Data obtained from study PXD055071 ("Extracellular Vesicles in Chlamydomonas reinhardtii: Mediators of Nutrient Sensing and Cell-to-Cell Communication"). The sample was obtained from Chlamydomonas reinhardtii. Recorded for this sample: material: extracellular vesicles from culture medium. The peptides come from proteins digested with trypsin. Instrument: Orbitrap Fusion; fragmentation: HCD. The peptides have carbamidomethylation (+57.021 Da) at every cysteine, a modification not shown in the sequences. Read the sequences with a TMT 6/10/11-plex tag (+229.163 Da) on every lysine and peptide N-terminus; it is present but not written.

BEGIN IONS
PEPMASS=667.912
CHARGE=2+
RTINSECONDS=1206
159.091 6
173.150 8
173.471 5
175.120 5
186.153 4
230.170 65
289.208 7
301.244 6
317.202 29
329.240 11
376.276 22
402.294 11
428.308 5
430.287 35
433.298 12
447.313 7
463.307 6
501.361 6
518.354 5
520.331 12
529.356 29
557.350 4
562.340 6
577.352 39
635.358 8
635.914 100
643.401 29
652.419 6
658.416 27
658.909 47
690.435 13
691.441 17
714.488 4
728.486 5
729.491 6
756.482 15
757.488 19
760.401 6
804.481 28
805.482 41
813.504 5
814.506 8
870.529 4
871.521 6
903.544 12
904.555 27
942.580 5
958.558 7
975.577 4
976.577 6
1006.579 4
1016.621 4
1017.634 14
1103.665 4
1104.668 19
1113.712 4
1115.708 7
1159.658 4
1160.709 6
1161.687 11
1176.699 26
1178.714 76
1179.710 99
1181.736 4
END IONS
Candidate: VVEM[Oxidation]LAAK
Posterior probability: 99%
Next best: none close
Elemental formula: C54[13C]8H109N11[15N]2O16S
Calculated monoisotopic mass: 1333.8045 Da
Explained intensity: 32%
Bond coverage: 6 of 7
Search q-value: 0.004
Taxon: Chlamydomonas reinhardtii
Fragment annotation:
  635.914 prec-CH4SO++
  230.170 cleaved tag
  658.909 prec-H2O++
  430.287 y2-NH3
  529.356 a3
  376.276 y1
  329.240 b1
  447.313 y2
  301.244 a1
  428.308 b2
  942.580 y7-CH4SO
  518.354 y3
  557.350 b3
  1006.579 y7